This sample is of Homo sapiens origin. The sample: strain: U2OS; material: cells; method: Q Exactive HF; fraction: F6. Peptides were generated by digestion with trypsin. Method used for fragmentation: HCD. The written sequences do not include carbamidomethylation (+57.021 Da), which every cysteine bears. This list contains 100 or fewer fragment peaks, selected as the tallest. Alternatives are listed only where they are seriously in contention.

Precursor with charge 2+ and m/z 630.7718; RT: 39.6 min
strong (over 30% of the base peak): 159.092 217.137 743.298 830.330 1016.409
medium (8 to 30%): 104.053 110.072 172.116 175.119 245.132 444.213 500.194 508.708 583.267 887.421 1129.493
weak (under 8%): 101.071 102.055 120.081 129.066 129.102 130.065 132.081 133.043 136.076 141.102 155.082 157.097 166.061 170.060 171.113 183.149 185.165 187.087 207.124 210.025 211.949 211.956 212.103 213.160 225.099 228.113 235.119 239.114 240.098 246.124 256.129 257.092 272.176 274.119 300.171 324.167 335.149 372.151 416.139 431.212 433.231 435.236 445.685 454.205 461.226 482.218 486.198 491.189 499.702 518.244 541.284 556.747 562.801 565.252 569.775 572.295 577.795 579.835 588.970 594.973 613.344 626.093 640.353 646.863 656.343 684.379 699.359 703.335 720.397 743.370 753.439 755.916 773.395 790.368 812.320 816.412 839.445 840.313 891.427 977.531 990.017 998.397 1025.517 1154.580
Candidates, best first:
1. MLWSCTFCR: 0.99
Modifications: only the fixed ones
Formula: C54H81N15O14S3
Theoretical neutral mass: 1259.5250 Da
Matched intensity: 70%
From protein: Sp110 nuclear body protein (SP110, Q9HB58)
Organism: Homo sapiens
Measured neutral mass: 1259.529 Da
Explained peaks: y1+ at 175.12, y2+ at 335.15, y3+ at 482.22, y4+ at 583.27, y5+ at 743.30, y5++ at 372.15, y6+ at 830.33, y7+ at 1016.41, y7++ at 508.71, y8+ at 1129.49, y8++ at 565.25, b2+ at 245.13, b3+ at 431.21, b4+ at 518.24, y6-H2O+ at 812.32, y7-H2O+ at 998.40, y7-H2O++ at 499.70, y7-NH3++ at 500.19, a2+ at 217.14, internal-WS-CO at 246.12, internal-LW-CO at 272.18, internal-WS at 274.12, internal-LW at 300.17, Imm-M at 104.05, Imm-F at 120.08, Imm-C(cam) at 133.04, Imm-W at 159.09